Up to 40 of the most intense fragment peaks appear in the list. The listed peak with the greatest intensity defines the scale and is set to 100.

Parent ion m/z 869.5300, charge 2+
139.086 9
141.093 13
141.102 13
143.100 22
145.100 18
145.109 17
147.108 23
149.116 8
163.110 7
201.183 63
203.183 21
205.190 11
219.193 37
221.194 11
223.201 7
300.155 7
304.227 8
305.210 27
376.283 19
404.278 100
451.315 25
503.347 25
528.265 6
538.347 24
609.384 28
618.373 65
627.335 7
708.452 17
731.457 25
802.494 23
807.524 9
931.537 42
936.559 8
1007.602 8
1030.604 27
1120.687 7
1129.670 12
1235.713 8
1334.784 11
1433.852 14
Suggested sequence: [iTRAQ8plex]-VVDLAEVVASK[iTRAQ8plex]
Confidence: confident
Modifications: an iTRAQ 8-plex tag on the N-terminus and an iTRAQ 8-plex tag on K11 | Theoretical neutral mass: 1737.0498 Da | Precursor mass error: -2.5 ppm | Cleavages seen: 10 of 10 | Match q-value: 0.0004 | Source protein: Glyceraldehyde-3-phosphate dehydrogenase (MAE_25030, B0JHH3) | Taxon: Microcystis aeruginosa | Measured neutral mass: 1737.045 Da | Stretches of unproven order: none
Peak assignments:
  300.155 int DLA
  305.210 intact tag
  376.283 a1
  404.278 b1
  451.315 y1
  503.347 b2
  538.347 y2
  609.384 y3
  618.373 b3
  708.452 y4
  731.457 b4
  802.494 b5
  807.524 y5
  931.537 b6
  936.559 y6
  1007.602 y7
  1030.604 b7
  1120.687 y8
  1129.670 b8
  1235.713 y9
  1334.784 y10

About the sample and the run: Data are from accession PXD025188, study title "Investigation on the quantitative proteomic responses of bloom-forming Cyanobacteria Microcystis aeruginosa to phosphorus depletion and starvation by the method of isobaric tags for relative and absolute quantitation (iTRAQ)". Derived from Microcystis aeruginosa. The sample: strain: FACHB-905; material: cells; medium: BG-11 with varied phosphorus; time: 7 days; mixed conditions: phosphorus 5.4 mg/L (2 replicates), 0.054 mg/L (3 replicates), 0 mg/L (3 replicates); fraction: SCX fraction 5. Peptides were produced with trypsin as the protease. Data were collected with HCD fragmentation on Q Exactive HF.